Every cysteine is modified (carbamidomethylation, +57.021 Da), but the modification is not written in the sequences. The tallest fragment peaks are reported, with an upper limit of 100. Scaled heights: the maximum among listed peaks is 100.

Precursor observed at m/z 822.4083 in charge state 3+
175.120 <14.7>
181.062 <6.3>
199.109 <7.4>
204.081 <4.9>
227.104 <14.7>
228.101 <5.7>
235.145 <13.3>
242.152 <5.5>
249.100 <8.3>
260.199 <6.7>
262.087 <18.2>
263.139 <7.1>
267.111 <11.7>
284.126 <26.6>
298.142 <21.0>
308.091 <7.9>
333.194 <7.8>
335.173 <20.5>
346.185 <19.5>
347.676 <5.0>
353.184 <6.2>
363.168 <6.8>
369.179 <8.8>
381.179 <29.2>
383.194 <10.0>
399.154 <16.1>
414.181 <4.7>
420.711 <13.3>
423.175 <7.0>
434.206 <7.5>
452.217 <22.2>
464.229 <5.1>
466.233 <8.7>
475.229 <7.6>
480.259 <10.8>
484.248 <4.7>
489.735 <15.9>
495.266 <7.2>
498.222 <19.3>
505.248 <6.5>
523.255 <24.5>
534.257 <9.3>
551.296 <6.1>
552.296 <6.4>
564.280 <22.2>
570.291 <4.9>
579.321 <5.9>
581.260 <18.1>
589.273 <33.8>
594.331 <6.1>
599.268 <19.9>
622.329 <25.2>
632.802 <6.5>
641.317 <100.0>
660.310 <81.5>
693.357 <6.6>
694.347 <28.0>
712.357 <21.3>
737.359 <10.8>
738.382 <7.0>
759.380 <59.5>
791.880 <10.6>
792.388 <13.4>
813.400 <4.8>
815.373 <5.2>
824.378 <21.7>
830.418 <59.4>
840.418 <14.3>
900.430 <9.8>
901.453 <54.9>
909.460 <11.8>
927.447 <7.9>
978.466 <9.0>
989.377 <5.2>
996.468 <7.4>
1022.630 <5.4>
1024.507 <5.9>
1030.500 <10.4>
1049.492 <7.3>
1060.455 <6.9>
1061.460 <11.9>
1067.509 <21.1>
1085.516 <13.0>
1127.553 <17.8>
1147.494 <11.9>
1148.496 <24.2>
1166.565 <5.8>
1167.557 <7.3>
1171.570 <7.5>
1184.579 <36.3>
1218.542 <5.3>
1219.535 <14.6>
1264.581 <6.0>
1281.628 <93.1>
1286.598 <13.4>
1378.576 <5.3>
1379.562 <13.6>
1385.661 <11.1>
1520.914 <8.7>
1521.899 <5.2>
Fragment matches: 175.120 y1+ +R, 346.185 y3+ +GN, 475.229 y4+ +E, 589.273 y5+ +N, 660.310 y6+ +A, 759.380 y7+ +V, 830.418 y8+ +A, 901.453 y9+ +A, 1030.500 y10+ +E, 1127.553 y11+ +P, 564.280 y11++, 641.317 y13++ +PG, 813.400 y17++, 284.126 b3+ +DPA, 399.154 b4+ +D, 498.222 b5+ +V, 599.268 b6+ +T, 712.357 b7+ +I, 840.418 b8+ +Q, 927.447 b9+ +S, 1085.516 b11+ +SA, 1184.579 b12+ +V, 632.802 y13-NH3++, 581.260 b6-H2O+, 694.347 b7-H2O+, 996.468 b10-H2O+, 1067.509 b11-H2O+, 1167.557 b12-NH3+, 199.109 int(PE-CO), 227.104 int(PE), 242.152 int(IQ), 298.142 int(PEA), 369.179 int(PEAA), 381.179 int(PGPE), 383.194 int(PADV), 452.217 int(PGPEA), 523.255 int(PGPEAA)
Peptide: DPADVTIQSSAVPGPEAAVANEGNR - 0.98
Chemical formula: C102H165N31O40
Monoisotopic mass: 2464.1830 Da
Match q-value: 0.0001
Protein: Cuticular protein, putative (8026846, B7PA48)
Organism: Ixodes scapularis
Precursor neutral mass: 2464.203 Da
Residues whose order the peaks leave open: D1-A3, S10-A11, P13-G14, G23-N24
Probable second peptide in the scan: VYCASCYDAAFASR, 2+, precursor 820.85. Ions: 263.139 b2+, 423.175 b3+, 480.259 y4+, 551.296 y5+, 737.359 y7+, 900.430 y8+, 1060.455 y9+, 1147.494 y10+

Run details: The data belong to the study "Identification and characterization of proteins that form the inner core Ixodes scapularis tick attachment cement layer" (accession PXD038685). The study's record names Ixodes scapularis and Oryctolagus cuniculus. Sample conditions: extract: urea protein extract, trypsin digest. Protease: trypsin. The instrument was Q Exactive HF.